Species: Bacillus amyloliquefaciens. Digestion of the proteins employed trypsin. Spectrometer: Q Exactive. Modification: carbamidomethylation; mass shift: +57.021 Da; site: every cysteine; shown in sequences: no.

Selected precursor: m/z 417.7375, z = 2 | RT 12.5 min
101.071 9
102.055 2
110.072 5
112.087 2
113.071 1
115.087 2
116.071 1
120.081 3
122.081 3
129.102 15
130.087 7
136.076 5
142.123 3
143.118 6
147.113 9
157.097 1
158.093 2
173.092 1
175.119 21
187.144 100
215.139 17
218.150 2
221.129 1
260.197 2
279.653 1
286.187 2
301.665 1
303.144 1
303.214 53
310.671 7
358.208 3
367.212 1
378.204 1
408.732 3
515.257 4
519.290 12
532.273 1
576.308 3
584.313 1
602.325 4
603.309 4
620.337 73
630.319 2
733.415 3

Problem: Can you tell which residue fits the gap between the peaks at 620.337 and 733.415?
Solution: Measured gap 113.078 versus residue mass 113.084: a match to leucine or isoleucine (L/I).

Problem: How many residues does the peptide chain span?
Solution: The peptide has 7 residues.

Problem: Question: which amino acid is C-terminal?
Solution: Arginine, i.e. R.

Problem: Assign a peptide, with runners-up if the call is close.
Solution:
- TLTTDKR (0.98)

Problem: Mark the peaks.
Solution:
112.087  immonium R-17
158.093  y1-17
175.119  y1
187.144  a2
215.139  b2
286.187  y2-17
301.665  y5-18^2
303.214  y2
310.671  y5^2
358.208  y6-18^2
367.212  y6^2
408.732  prec-18^2
519.290  y4
602.325  y5-18
603.309  y5-17
620.337  y5
733.415  y6

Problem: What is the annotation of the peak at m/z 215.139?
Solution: m/z: 215.139 | Ion: b2 | Description: the first 2 residues (TL), charge 1+